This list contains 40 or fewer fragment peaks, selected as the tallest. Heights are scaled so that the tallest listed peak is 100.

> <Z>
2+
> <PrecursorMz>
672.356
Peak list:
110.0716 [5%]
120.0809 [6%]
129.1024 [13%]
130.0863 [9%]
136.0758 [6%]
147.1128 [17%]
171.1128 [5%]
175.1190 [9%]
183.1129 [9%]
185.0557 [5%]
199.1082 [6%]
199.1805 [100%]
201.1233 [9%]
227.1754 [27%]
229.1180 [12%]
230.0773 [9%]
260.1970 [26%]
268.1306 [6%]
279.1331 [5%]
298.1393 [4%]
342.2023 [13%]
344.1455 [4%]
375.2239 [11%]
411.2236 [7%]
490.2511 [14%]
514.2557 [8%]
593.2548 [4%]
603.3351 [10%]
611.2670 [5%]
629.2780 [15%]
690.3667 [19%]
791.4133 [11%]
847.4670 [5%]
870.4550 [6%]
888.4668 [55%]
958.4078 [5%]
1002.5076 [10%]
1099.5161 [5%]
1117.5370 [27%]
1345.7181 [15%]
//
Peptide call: LIDNPTSLDDLK
Reliability: 0.99
Other possibilities: -
Chemical formula: C58H98N14O22; Intensity explained: 81%; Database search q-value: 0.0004; Neutral mass: 1342.697 Da; Residues the ladder does not order: none
Assignments: 147.11 = y1; 260.20 = y2; 375.22 = y3; 490.25 = y4; 603.34 = y5; 690.37 = y6; 791.41 = y7; 888.47 = y8; 1002.51 = y9; 1117.54 = y10; 227.18 = b2; 342.20 = b3; 129.10 = y1-H2O; 130.09 = y1-NH3; 870.46 = y8-H2O; 199.18 = a2; 171.11 = internal PT-CO; 183.11 = internal SL-H2O; 199.11 = internal PT; 201.12 = internal SL; 229.12 = internal ID; 230.08 = internal DN; 344.15 = internal LDD; 629.28 = internal PTSLDD

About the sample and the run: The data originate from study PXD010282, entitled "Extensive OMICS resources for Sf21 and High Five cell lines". Species listed for the study: Spodoptera frugiperda and Trichoplusia ni. Digestion of the proteins employed trypsin. The software merged each recognised isotope cluster into one peak at charge 1.